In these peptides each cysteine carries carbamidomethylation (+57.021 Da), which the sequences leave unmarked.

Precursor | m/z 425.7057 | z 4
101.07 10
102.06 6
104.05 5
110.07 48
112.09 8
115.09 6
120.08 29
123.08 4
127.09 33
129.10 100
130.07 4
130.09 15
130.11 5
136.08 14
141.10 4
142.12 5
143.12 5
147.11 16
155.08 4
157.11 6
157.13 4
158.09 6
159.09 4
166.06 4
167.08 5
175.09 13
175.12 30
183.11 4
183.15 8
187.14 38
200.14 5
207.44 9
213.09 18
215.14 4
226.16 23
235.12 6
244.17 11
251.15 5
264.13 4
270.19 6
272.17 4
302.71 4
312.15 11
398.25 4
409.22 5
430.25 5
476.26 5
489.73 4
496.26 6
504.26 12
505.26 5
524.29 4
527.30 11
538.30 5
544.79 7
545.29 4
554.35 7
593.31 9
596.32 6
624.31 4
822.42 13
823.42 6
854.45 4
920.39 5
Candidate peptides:
1) TIAMPPHLQYHS[+79.9663]PK	very strong, 98%
PTMs: phosphorylation on S12
Molecular formula: C74H115N20O22PS
Precursor mass error: -1.0 ppm
Precursor neutral mass: 1698.794 Da
Interpreted peaks:
101.07 10 unassigned
102.06 6 unassigned
104.05 5 M immonium
110.07 48 H immonium
112.09 8 unassigned
115.09 6 unassigned
120.08 29 unassigned
123.08 4 unassigned
127.09 33 unassigned
129.10 100 y1-H2O
130.07 4 unassigned
130.09 15 unassigned
130.11 5 unassigned
136.08 14 Y immonium
141.10 4 unassigned
142.12 5 unassigned
143.12 5 unassigned
147.11 16 y1
155.08 4 unassigned
157.11 6 y3-H3PO4^2
157.13 4 unassigned
158.09 6 unassigned
159.09 4 unassigned
166.06 4 unassigned
167.08 5 unassigned
175.09 13 unassigned
175.12 30 unassigned
183.11 4 unassigned
183.15 8 unassigned
187.14 38 a2
200.14 5 unassigned
207.44 9 unassigned
213.09 18 unassigned
215.14 4 b2
226.16 23 y2-H2O
235.12 6 unassigned
244.17 11 y2
251.15 5 unassigned
264.13 4 unassigned
270.19 6 unassigned
272.17 4 unassigned
302.71 4 unassigned
312.15 11 unassigned
398.25 4 unassigned
409.22 5 unassigned
430.25 5 unassigned
476.26 5 unassigned
489.73 4 unassigned
496.26 6 unassigned
504.26 12 unassigned
505.26 5 unassigned
524.29 4 unassigned
527.30 11 unassigned
538.30 5 unassigned
544.79 7 y9-H3PO4^2
545.29 4 unassigned
554.35 7 unassigned
593.31 9 b6-H2O or y10-H3PO4^2
596.32 6 unassigned
624.31 4 unassigned
822.42 13 y6-NH3
823.42 6 y6-NH3 13C
854.45 4 y7-H3PO4
920.39 5 unassigned

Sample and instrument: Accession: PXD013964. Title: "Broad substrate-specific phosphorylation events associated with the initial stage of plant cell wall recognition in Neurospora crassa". Organism: Neurospora crassa. Sample conditions: strain: FGSC 2489; genotype: wild type; medium: Vogel's salts, pre-grown on 2% sucrose; treatment: cellobiose; dose: 0.5%; time: 2 minute; extract: IMAC phosphopeptide enrichment. Instrument = Q Exactive. Fragment tolerance: 0.5 m/z.